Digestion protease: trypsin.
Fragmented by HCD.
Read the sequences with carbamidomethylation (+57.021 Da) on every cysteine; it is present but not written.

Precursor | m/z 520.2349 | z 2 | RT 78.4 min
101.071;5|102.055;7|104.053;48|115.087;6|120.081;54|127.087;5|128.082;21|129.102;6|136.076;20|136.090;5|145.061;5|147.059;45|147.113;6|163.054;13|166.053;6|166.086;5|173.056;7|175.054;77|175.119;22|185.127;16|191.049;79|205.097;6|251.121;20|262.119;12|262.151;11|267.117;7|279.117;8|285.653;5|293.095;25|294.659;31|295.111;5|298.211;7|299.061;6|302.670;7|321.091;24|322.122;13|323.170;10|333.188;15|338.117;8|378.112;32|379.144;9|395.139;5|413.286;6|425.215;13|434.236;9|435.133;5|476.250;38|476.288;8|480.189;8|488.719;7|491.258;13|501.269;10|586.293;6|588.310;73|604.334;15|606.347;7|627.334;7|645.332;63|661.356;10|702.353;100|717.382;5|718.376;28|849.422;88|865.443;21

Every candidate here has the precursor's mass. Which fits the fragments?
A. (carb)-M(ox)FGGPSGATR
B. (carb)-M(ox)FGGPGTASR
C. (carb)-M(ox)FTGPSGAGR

B: (carb)-M(ox)FGGPGTASR. The counts of b and y ions that match are 12 for A, 15 for B and 6 for C.

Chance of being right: 99%
Peak labels: 104.053 [imm. M] | 120.081 [imm. F] | 163.054 [a1] | 175.119 [y1] | 191.049 [b1] | 205.097 [int. FG] | 262.119 [int. FGG] | 262.151 [y2] | 285.653 [y6-H2O 2+] | 294.659 [y6 2+] | 323.170 [y7 2+] | 333.188 [y3] | 338.117 [b2] | 395.139 [b3] | 425.215 [y9 2+] | 434.236 [y4] | 491.258 [y5] | 588.310 [y6] | 645.332 [y7] | 702.353 [y8] | 849.422 [y9]